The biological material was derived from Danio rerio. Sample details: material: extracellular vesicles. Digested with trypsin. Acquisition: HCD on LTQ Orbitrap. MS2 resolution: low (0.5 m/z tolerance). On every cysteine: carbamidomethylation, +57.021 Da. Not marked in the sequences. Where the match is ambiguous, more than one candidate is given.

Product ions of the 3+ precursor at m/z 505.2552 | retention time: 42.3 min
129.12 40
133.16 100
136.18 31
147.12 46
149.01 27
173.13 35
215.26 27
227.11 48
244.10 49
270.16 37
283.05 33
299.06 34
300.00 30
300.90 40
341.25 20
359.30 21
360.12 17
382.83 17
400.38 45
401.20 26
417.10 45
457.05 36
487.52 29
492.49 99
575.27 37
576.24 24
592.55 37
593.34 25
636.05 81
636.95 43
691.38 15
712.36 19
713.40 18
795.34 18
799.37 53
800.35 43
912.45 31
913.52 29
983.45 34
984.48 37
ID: DQSSIALSHGELEK, near certain
Elemental formula: C63H104N18O25
Calculated mass: 1512.7420 Da
Precursor mass error: +1.2 ppm
Intensity explained: 41%
Bond coverage: 8 of 13
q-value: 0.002
Source protein: Myosin-9a isoform X1 (myh9a, A0A8M2BD16)
Organism: Danio rerio
Precursor neutral mass: 1512.744 Da
Fragment annotation: 129.12 y1-H2O | 147.12 y1 | 244.10 b2 | 400.38 y7^2 | 457.05 y8^2 | 492.49 y9^2 | 575.27 y5 | 592.55 y11^2 | 636.05 y12^2 | 712.36 y6 | 799.37 y7 | 912.45 y8 | 983.45 y9